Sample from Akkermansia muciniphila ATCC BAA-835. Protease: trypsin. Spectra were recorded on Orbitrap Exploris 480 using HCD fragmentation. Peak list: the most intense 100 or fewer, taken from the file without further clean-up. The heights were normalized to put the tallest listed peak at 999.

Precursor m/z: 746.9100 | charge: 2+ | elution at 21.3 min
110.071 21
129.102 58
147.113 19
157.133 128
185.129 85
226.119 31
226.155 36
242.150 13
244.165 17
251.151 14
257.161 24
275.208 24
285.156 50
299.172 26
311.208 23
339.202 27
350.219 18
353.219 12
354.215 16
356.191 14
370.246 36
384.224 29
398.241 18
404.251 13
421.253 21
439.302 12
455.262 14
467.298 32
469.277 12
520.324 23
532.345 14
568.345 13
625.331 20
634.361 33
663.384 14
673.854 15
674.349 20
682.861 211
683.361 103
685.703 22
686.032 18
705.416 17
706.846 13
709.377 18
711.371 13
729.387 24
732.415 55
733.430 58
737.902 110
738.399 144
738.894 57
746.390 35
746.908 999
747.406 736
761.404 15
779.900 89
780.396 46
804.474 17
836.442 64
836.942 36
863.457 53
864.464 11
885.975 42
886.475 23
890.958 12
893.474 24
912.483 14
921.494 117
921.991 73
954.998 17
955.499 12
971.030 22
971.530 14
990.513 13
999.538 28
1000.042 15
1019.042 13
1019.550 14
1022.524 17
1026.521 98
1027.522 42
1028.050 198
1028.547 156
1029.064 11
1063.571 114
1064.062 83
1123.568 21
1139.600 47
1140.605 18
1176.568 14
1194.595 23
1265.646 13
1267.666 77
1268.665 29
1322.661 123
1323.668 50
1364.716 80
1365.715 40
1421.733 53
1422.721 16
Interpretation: KPGAIYMGGFRAPK
Assignment confidence: 99%
Other possibilities: none
Modified residues: none; Chemical formula: C69H109N19O16S; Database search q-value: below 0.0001; Protein match: Glycosyl hydrolase family 109 protein 1 (Amuc_0017, B2UL75); Residues: 58-71; Protein's organism: Akkermansia muciniphila
Explained peaks: 147.113 y1 | 244.165 y2 | 732.415 y7 | 863.457 y8 | 1026.521 y9 | 1139.600 y10 | 1267.666 y12 | 1364.716 y13 | 682.861 y13++ | 226.155 b2 | 354.215 b4 | 467.298 b5 | 761.404 b7 | 1022.524 b10 | 625.331 b12++ | 673.854 b13++ | 129.102 y1-H2O | 674.349 y13-NH3++ | 439.302 a5 | 737.902 precursor-H2O++ | 738.399 precursor-NH3++ | 746.908 precursor++ | 226.119 int(PGA) | 339.202 int(PGAI) | 683.361 y13++ M+1 | 738.894 precursor-NH3++ M+1 | 747.406 precursor++ M+1 | 864.464 y8 M+1 | 1027.522 y9 M+1 | 1140.605 y10 M+1 | 1268.665 y12 M+1 | 1365.715 y13 M+1
Looks chimeric with: LAGGVAVIHVGAATETEMKEKK/3 at m/z 747.08, with 185.129 b2 | 242.150 b3 | 275.208 y2 | 299.172 b4 | 398.241 b5 | 404.251 y3 | 469.277 b6 | 532.345 y4 | 568.345 b7 | 663.384 y5 | 893.474 y7 | 1123.568 y9 | 1265.646 y11 | 1322.661 y12 | 1421.733 y13